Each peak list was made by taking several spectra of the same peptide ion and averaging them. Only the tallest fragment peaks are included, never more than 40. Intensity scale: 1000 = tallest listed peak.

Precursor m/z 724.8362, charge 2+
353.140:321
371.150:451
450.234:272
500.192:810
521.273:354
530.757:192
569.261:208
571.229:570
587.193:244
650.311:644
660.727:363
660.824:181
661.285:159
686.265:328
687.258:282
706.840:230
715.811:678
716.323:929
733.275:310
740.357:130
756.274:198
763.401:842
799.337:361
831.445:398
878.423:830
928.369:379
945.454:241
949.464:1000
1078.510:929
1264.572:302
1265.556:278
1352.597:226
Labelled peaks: y(3) 450.234, y(4) 521.273, y(5) 650.311, y(6) 763.401, y(7) 878.423, y(8) 949.464, y(9) 1078.510, y(11) 1264.572, b(4) 371.150, b(5) 500.192, b(6) 571.229, b(7) 686.265, b(8) 799.337, b(9) 928.369, y(9)-H2O^2 530.757, b(4)-H2O 353.140, precursor-H2O^2 715.811, precursor-NH3^2 716.323, b(7) isotope 687.258, y(11) isotope 1265.556
Ranked matches:
1. PSGEEADLEAFQR - 99%
Formula: C61H93N17O24
Calculated mass: 1447.6579 Da
Residues the ladder does not order: P1-S2, G3-E4, F11-R13

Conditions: The analysed material came from Zea mays. These are CID spectra.